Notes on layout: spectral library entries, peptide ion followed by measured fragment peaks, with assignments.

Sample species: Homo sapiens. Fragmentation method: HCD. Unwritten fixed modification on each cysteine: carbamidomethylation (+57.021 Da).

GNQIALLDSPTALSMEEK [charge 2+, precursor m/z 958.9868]
172.072 | 50 (b2+),
226.084 | 52,
242.151 | 17 (int(QI)),
243.110 | 36 (int(NQ)),
258.146 | 25 (y2-H2O+),
283.104 | 39 (b3-NH3+),
294.146 | 19,
296.162 | 19,
300.132 | 100 (b3+),
311.173 | 19,
351.167 | 47,
368.194 | 46,
371.170 | 24,
387.191 | 29 (y3-H2O+),
396.188 | 25 (b4-NH3+),
413.215 | 34 (b4+),
422.205 | 22,
439.231 | 28,
450.201 | 57,
467.227 | 38 (b5-NH3+),
481.281 | 26,
484.255 | 21 (b5+),
535.292 | 20,
536.234 | 23,
552.316 | 46,
563.286 | 46,
580.311 | 30 (b6-NH3+),
597.339 | 30 (b6+),
623.272 | 54 (y5+),
693.398 | 18 (b7-NH3+),
700.330 | 19,
736.357 | 40 (y6+),
807.396 | 23 (y7+),
1005.496 | 56 (y9+),
1092.528 | 66 (y10+),
1207.557 | 65 (y11+),
1320.643 | 43 (y12+),
1433.731 | 19 (y13+),
1504.766 | 21 (y14+),
1505.771 | 21 (y14+ isotope)
Posterior probability: 99%